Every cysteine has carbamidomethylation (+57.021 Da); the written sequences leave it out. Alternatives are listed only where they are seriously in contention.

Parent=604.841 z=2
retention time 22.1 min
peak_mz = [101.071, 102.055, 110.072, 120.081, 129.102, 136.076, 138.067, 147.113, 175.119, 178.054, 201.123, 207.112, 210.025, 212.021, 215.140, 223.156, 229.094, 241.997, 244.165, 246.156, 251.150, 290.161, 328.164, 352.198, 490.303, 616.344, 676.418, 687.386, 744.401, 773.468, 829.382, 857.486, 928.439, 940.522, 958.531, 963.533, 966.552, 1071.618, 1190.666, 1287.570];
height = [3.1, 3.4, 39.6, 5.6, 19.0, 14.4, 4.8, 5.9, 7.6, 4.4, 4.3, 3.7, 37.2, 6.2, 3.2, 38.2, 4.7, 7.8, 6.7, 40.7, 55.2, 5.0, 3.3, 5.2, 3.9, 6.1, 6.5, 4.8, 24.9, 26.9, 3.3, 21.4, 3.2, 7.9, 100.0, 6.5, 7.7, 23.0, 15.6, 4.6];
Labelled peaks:
* 175.119 = y1
* 246.156 = y2
* 616.344 = y6
* 687.386 = y7
* 744.401 = y8
* 857.486 = y9
* 958.531 = y10
* 1071.618 = y11
* 251.150 = b2
* 352.198 = b3
* 963.533 = b10
* 940.522 = y10-H2O
* 223.156 = a2
* 215.140 = int(LT)
* 110.072 = H immonium
Possible sequences:
#1 HLTLGAGVVDAR (confidence 99%)
Molecular formula: C52H89N17O16
Calculated monoisotopic mass: 1207.6673 Da
Intensity explained: 65%
Backbone bonds with an ion: 8 of 11
Apparently also in the isolation window: NNVTGTGANVIPPPVVHK (3+), giving y1 147.113, b2 229.094, b3 328.164, y6 676.418, y7 773.468, b9 829.382

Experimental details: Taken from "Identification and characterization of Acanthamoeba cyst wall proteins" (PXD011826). In terms of species, the sample is from Acanthamoeba castellanii str. Neff. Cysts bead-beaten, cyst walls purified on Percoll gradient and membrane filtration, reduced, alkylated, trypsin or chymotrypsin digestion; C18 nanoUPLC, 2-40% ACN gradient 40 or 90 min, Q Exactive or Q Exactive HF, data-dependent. Conditions of this sample: strain: Neff; material: purified mature cyst walls. The protein sample was treated with trypsin for digestion.